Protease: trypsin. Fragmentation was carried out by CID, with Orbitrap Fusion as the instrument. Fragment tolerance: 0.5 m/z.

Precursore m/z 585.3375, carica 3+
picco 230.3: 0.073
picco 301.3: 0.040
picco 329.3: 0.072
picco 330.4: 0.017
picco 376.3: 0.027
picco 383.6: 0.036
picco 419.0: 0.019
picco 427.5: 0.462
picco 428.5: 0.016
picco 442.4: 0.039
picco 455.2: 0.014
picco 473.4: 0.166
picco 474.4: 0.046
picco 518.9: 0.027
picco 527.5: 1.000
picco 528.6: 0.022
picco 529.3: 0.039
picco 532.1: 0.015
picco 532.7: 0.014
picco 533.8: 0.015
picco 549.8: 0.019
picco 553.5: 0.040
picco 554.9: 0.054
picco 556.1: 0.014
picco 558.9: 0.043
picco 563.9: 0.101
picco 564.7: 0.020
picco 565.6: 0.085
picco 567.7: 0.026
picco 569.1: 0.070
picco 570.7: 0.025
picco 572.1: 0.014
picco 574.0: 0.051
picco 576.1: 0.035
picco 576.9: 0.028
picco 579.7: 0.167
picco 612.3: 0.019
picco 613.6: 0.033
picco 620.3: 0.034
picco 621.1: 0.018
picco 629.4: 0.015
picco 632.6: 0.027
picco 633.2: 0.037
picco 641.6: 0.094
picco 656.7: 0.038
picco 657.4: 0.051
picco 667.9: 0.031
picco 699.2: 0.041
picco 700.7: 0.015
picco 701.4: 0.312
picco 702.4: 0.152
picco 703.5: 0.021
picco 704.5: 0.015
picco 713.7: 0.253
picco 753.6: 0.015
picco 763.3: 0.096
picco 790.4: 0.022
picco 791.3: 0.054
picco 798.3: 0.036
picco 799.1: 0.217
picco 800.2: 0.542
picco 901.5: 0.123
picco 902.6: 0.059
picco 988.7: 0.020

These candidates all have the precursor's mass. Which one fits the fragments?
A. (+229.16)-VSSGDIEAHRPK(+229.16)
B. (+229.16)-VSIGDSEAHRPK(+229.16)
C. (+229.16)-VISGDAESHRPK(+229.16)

C, sequence (+229.16)-VISGDAESHRPK(+229.16). Number of matched b and y ions: 9 for A, 13 for B and 16 for C.

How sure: secure
Ions assigned:
a1 301.3
b1 329.3
y1 376.3
y5++ 427.5
y2 473.4
y2 iso1 474.4
y7++ 527.5
b3 529.3
parent-H2O+++ 579.7
y9++ 613.6
b10++ 641.6
b5 701.4
b5 iso1 702.4
y11++ 713.7
b7 901.5
b7 iso1 902.6
b8 988.7